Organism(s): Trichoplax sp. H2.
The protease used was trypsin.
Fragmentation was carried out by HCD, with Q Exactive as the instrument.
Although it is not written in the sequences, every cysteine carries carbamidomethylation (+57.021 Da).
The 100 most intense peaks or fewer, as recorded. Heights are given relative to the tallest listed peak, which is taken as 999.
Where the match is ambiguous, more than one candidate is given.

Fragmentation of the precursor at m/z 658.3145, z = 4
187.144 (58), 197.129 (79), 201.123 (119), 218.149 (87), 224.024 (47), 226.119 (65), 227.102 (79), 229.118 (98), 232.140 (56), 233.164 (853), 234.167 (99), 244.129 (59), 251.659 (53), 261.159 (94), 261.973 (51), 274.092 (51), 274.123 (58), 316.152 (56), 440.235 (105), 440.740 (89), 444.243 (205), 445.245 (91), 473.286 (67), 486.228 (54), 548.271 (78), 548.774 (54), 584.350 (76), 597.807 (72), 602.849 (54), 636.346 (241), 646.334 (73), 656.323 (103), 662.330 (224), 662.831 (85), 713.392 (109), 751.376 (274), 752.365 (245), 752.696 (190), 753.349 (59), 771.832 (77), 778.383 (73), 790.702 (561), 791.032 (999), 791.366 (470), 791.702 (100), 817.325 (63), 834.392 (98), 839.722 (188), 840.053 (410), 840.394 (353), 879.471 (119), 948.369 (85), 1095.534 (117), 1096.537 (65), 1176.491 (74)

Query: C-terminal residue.
R, arginine.

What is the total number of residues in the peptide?
Length: 22 residues.

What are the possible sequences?
LFDTDRVDDMVEVTDKDYLQGR
ID confidence: 99%
Lower-ranked matches: none in contention

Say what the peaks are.
232.14	y2
473.29	y4
636.35	y5
751.38	y6
879.47	y7
440.24	y7++
1095.53	y9
548.27	y9++
597.81	y10++
662.33	y11++
752.37	y19+++
790.70	y20+++
839.72	y21+++
261.16	b2
233.16	a2
201.12	VT internal
229.12	VE internal
244.13	DK internal
316.15	VTD internal
444.24	VTDK internal
486.23	DRVD internal
234.17	a2 13C
440.74	y7++ 13C
445.25	VTDK internal 13C
548.77	y9++ 13C
662.83	y11++ 13C
752.70	y19+++ 13C
791.03	y20+++ 13C
791.37	y20+++ 13C2
791.70	y20+++ 13C3
840.05	y21+++ 13C
840.39	y21+++ 13C2
1096.54	y9 13C